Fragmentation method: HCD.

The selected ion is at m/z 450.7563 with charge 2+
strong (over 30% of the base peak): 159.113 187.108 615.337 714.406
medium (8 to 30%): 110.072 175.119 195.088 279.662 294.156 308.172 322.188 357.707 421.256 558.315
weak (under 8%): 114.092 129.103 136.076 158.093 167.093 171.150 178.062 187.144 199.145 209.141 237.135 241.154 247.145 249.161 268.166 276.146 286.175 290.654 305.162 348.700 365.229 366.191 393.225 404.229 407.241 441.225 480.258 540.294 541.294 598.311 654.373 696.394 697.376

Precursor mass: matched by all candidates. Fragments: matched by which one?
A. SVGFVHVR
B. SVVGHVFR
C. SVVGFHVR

B
Matched b and y ions per candidate: 5 for A, 13 for B and 10 for C.

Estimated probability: 0.99
Identified fragments: 175.119 is y1; 322.188 is y2; 421.256 is y3; 558.315 is y4; 279.662 is y4++; 615.337 is y5; 308.172 is y5++; 714.406 is y6; 357.707 is y6++; 407.241 is y7++; 187.108 is b2; 286.175 is b3; 480.258 is b5; 158.093 is y1-NH3; 305.162 is y2-NH3; 404.229 is y3-NH3; 541.294 is y4-NH3; 598.311 is y5-NH3; 697.376 is y6-NH3; 268.166 is b3-H2O; 159.113 is a2; 167.093 is GH-CO internal; 171.150 is VV-CO internal; 195.088 is GH internal; 199.145 is VV internal; 209.141 is HV-CO internal; 237.135 is HV internal; 247.145 is VF internal; 294.156 is VGH internal; 393.225 is VVGH internal; 441.225 is GHVF internal; 110.072 is Imm-H